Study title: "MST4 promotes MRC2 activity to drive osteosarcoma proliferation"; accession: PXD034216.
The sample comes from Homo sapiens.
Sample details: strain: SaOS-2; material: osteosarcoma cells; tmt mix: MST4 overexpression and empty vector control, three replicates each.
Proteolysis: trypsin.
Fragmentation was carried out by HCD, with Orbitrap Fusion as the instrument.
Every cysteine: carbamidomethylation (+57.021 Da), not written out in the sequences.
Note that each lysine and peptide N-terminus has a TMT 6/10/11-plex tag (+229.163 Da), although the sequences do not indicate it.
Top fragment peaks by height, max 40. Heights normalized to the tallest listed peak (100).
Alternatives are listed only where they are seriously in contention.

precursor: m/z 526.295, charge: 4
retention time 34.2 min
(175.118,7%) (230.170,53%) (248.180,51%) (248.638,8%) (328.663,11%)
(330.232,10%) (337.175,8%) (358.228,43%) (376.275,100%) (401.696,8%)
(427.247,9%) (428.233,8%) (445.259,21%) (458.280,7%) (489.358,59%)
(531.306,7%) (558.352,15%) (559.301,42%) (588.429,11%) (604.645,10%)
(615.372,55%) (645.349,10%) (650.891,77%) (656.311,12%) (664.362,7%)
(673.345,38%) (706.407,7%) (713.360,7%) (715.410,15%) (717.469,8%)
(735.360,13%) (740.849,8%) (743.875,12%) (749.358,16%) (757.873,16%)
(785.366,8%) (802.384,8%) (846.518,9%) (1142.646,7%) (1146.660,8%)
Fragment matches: 376.28 is y1, 650.89 is y9(2+), 489.36 is y2, 615.37 is y8(2+), 230.17 is cleaved tag, 358.23 is b1, 559.30 is b3, 673.35 is b4, 445.26 is b2, 757.87 is b11(2+), 749.36 is b11-NH3(2+), 558.35 is y7(2+), 715.41 is y10(2+), 588.43 is y3, 330.23 is a1, 645.35 is a4, 846.52 is y5, 427.25 is b2-H2O, 785.37 is b5-NH3, 717.47 is y4, 802.38 is b5, 428.23 is b2-NH3, 706.41 is y10-H2O(2+), 531.31 is a3
First choice: QSNNEANLREEVLK
Match probability: 99%
PTMs: only the fixed ones
Bond coverage: 12 of 13
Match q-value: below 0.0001
Protein match: Programmed cell death 6-interacting protein (PDCD6IP, Q8WUM4)
Protein positions: 641-654
Protein's organism: Homo sapiens
Neutral mass: 2101.151 Da
Order taken from the database: L8-R9